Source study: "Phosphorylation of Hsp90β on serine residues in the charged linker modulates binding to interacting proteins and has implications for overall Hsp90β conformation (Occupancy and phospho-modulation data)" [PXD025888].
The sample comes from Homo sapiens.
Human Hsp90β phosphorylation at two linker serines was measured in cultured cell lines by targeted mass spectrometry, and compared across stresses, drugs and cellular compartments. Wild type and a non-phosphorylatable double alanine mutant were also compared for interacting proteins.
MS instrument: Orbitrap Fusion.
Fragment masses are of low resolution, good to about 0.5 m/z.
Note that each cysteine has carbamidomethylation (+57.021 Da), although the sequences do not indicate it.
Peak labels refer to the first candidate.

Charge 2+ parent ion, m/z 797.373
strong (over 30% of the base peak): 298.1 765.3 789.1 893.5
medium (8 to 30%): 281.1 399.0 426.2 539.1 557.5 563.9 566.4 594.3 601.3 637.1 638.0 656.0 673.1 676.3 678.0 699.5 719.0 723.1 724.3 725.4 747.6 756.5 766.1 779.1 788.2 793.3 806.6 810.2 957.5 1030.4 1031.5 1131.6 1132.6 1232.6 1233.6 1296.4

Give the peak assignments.
- y3+, 426.2
- y4+, 539.1
- y8+, 957.5
- y11+, 1296.4
- b2+, 298.1
- b3+, 399.0
- b5+, 637.1
- b6+, 724.3
- precursor-H2O++, 788.2

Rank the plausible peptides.
CHTTHSM(+15.99)ALIHNR
How sure: 99%

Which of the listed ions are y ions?
y3, y4, y8 and y11.